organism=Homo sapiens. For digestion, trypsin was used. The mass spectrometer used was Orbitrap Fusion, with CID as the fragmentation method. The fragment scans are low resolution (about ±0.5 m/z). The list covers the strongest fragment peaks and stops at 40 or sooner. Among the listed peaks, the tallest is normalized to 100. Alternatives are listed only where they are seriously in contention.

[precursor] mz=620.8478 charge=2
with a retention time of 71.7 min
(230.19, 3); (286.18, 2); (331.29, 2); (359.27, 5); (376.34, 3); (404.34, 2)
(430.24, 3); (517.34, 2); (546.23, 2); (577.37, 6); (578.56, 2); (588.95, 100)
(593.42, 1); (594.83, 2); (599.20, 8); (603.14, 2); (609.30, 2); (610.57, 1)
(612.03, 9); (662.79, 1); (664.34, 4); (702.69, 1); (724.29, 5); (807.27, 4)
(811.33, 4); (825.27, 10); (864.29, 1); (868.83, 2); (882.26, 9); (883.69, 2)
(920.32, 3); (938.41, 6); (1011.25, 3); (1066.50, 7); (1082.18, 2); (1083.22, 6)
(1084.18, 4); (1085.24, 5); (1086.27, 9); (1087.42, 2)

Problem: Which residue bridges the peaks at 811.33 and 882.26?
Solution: They sit 70.93 apart, and that matches alanine (A) (residue mass 71.04).

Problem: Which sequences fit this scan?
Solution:
1. (tmt)-EAFFTIQR (very high, 99%)

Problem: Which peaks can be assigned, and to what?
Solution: a1+ 331.29 | b1+ 359.27 | b2+ 430.24 | b3+ 577.37 | b3+ isotope 578.56 | precursor-H2O++ 612.03 | y5+ 664.34 | b4+ 724.29 | b5-H2O+ 807.27 | y6+ 811.33 | b5+ 825.27 | y7+ 882.26 | b6-H2O+ 920.32 | b6+ 938.41 | b7+ 1066.50

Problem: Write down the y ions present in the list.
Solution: y5, y6 and y7.

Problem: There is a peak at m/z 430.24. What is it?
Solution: At m/z 430.24 the ion is b2+, which denotes the first 2 residues (EA), charge 1+.

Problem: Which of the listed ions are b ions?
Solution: b1, b2, b3, b4, b5, b6 and b7.

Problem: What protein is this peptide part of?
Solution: Immunoglobulin superfamily member 1 (IGSF1, Q8N6C5), residues 732 to 739.